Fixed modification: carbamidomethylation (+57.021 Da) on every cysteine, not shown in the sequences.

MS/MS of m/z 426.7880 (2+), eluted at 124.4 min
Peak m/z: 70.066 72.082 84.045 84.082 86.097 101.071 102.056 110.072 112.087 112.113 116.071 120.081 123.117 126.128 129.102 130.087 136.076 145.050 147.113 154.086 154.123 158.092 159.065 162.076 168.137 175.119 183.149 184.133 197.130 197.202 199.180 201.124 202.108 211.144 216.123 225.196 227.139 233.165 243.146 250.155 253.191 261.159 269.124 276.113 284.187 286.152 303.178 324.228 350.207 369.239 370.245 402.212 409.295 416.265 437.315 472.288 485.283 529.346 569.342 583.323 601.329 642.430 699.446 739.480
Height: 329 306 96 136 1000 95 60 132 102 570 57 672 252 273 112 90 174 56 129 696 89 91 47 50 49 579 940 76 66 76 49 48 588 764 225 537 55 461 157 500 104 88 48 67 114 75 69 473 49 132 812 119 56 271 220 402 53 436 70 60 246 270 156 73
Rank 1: LPILLQR [50%]; alternatively IPLLLQR [50%]
Leucine and isoleucine cannot be told apart here.
Measured neutral mass: 851.561 Da
What each peak is, assuming the first:
| m/z | ion |
|---|---|
| 70.066 | imm. P |
| 84.045 | imm. Q-NH3 |
| 86.097 | imm. L/I |
| 101.071 | imm. Q |
| 112.087 | imm. R-NH3 |
| 158.092 | y_1-NH3 |
| 175.119 | y_1 |
| 183.149 | a_2 |
| 211.144 | b_2 |
| 286.152 | y_2-NH3 |
| 303.178 | y_2 |
| 324.228 | b_3 |
| 370.245 | y_6++ |
| 416.265 | y_3 |
| 437.315 | b_4 |
| 529.346 | y_4 |
| 642.430 | y_5 |
| 739.480 | y_6 |

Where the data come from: The study covers Caenorhabditis elegans and Homo sapiens. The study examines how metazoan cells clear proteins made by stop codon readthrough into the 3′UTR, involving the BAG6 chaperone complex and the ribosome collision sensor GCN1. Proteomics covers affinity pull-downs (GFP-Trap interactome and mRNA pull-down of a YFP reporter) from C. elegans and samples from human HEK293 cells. Enzyme used for proteolysis: trypsin. Fragmentation: HCD; instrument: Q Exactive HF.